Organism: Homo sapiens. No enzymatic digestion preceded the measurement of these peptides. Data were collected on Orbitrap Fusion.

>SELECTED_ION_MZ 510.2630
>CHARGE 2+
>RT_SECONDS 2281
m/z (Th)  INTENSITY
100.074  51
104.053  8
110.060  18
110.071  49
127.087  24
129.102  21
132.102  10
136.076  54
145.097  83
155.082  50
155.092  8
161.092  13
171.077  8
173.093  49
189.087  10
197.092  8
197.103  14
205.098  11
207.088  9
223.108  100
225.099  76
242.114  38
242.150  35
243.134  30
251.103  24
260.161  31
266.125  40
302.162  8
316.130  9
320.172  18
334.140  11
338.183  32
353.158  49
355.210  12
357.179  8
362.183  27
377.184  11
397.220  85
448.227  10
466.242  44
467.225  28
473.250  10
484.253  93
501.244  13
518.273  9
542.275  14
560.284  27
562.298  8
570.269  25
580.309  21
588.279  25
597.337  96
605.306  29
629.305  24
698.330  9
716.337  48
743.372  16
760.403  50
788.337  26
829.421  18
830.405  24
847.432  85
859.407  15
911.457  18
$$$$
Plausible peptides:
* ATSYLSHQL	near certain, 99%
Formula: C45H70N12O15 | Monoisotopic mass: 1018.5084 Da | Precursor mass error: +3.0 ppm | Intensity explained: 72% | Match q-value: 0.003 | Source protein: Lysine-specific histone demethylase 1A (KDM1A, O60341) | Position in protein: 388-396 | Species: Homo sapiens
Annotated peaks: 132.102 is y1 | 260.161 is y2 | 397.220 is y3 | 484.253 is y4 | 597.337 is y5 | 760.403 is y6 | 847.432 is y7 | 173.093 is b2 | 242.150 is y2-H2O | 243.134 is y2-NH3 | 466.242 is y4-H2O | 467.225 is y4-NH3 | 580.309 is y5-NH3 | 743.372 is y6-NH3 | 829.421 is y7-H2O | 830.405 is y7-NH3 | 155.082 is b2-H2O | 242.114 is b3-H2O | 145.097 is a2 | 161.092 is int TS-CO | 171.077 is int TS-H2O | 189.087 is int TS | 197.103 is int SH-CO | 207.088 is int SH-H2O | 223.108 is int SY-CO | 225.099 is int SH | 251.103 is int SY | 266.125 is int HQ | 320.172 is int LSH-H2O | 338.183 is int LSH | 353.158 is int SHQ | 501.244 is int YLSH | 110.071 is immonium H | 136.076 is immonium Y